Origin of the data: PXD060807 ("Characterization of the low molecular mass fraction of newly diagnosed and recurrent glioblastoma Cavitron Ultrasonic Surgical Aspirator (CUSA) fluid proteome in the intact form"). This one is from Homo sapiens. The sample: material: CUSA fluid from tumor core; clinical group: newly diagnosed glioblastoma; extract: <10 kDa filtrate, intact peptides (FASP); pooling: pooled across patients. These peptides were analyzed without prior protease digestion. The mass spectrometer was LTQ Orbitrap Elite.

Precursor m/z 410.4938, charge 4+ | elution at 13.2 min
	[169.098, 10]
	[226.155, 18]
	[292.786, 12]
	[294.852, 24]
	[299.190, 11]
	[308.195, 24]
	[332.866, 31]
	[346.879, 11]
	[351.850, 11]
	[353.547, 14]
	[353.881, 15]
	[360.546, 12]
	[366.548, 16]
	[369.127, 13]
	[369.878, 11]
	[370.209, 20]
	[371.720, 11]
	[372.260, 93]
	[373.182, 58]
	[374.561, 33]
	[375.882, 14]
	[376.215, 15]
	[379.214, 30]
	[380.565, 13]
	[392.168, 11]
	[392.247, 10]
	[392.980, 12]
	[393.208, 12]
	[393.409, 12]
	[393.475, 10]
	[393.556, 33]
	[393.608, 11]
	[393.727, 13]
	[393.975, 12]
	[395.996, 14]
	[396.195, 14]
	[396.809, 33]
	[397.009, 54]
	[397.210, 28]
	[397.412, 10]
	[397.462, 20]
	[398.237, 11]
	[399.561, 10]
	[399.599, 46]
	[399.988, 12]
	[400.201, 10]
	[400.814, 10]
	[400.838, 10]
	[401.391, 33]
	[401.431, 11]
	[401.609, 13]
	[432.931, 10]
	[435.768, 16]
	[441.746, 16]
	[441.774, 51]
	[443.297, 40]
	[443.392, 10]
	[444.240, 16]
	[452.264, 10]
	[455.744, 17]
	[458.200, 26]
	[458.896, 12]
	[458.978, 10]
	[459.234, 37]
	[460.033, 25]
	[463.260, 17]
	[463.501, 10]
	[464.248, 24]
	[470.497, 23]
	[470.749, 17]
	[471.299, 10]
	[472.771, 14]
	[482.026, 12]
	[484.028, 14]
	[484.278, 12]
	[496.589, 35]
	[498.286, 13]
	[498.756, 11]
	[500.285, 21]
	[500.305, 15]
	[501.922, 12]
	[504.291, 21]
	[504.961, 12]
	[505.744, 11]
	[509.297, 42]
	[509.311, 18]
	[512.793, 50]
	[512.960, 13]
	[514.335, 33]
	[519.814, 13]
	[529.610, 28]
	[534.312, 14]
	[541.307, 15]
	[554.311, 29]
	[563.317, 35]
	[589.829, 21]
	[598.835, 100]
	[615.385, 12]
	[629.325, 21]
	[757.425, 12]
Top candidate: ITREEKPAVTAAPKK 99%
Modified residues: none
Chemical formula: C72H127N21O22
Precursor mass error: -0.2 ppm
Cleavages seen: 10 of 14
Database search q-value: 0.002
Protein match: Alpha-crystallin B chain (CRYAB, P02511)
Species: Homo sapiens
Measured neutral mass: 1637.946 Da
Identified fragments:
mz,ion
372.260,y3 +PKK
443.297,y4 +A
514.335,y5 +A
615.385,y6 +T
308.195,y6²⁺
441.774,y9²⁺ +PAV
294.852,y9³⁺
380.565,y11³⁺ +EK
509.297,y14³⁺ +TRE
500.285,b4
629.325,b5 +E
757.425,b6 +K
379.214,b6²⁺
463.260,b8²⁺ +PA
512.793,b9²⁺ +V
563.317,b10²⁺ +T
375.882,b10³⁺
598.835,b11²⁺ +A
399.561,b11³⁺
498.286,b14³⁺ +APK
299.190,y6-H2O²⁺
370.209,b6-H2O²⁺
554.311,b10-H2O²⁺
589.829,b11-H2O²⁺
376.215,b10³⁺ isotope